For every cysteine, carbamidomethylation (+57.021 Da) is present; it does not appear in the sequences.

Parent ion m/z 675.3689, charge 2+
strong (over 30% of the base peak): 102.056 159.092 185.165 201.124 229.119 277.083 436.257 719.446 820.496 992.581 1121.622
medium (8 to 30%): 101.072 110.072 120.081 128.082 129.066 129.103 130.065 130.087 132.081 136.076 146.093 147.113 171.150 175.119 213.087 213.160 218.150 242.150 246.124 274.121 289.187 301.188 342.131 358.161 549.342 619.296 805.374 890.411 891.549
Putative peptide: VEETATGLIFAAK
Confidence in the match: confident, 99%
Share of listed intensity explained: 53%
Cleavages seen: 9 of 12
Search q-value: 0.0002
From protein: non-specific serine/threonine protein kinase (Tb04.24M18.60, Q580Q4)
Measured neutral mass: 1348.723 Da
Order not shown by the fragments: V1-E2, T4-A5, G7-L8
Peaks accounted for:
147.113	y(1)
218.150	y(2)
289.187	y(3)
436.257	y(4)
549.342	y(5)
719.446	y(7)
820.496	y(8)
992.581	y(10)
1121.622	y(11)
229.119	b(2)
358.161	b(3)
129.103	y(1)-H2O
130.087	y(1)-NH3
201.124	a(2)
102.056	E immonium
120.081	F immonium

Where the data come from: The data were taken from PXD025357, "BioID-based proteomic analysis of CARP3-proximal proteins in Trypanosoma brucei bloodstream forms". Organism(s): Trypanosoma brucei. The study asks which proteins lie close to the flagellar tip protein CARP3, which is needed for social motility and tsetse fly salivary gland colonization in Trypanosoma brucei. Experimental condition: material: cells; time: bloodstream form. The proteins were cleaved with trypsin. Instrument: Q Exactive. Note that fragments of known charge are reported as if singly charged.